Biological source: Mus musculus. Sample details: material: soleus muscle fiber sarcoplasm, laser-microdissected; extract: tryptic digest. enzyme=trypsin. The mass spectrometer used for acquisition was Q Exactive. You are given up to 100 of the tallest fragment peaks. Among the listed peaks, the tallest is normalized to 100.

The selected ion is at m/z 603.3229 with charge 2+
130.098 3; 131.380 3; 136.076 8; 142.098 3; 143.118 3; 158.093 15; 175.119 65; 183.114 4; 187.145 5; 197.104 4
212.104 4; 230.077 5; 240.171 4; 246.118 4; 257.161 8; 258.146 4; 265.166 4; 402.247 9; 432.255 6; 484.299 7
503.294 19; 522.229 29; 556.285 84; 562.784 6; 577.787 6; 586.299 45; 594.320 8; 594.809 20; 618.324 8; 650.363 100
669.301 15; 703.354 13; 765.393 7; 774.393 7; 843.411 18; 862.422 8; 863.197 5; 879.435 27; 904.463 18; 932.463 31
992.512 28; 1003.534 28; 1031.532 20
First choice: [Carbamidomethyl]-RLNDFASAVR
Posterior probability: 90%
Alternatives: nothing close
Monoisotopic mass: 1204.6313 Da
Error: -0.0 ppm
From protein: Cytochrome c oxidase subunit 5A, mitochondrial (Cox5a, P12787)
Protein positions: 94-103
Order not shown by the fragments: S7-A8
Matched peaks: {"y1-NH3": 158.093, "y1": 175.119, "int. ND": 230.077, "y2-NH3": 257.161, "int. SAV": 258.146, "y4": 432.255, "y5": 503.294, "b4": 556.285, "parent-H2O²⁺": 594.320, "parent-NH3²⁺": 594.809, "y6": 650.363, "b5": 703.354, "y7": 765.393, "b6": 774.393, "b7-H2O": 843.411, "y8": 879.435, "a8": 904.463, "b8": 932.463, "y9": 992.512, "a9": 1003.534, "b9": 1031.532}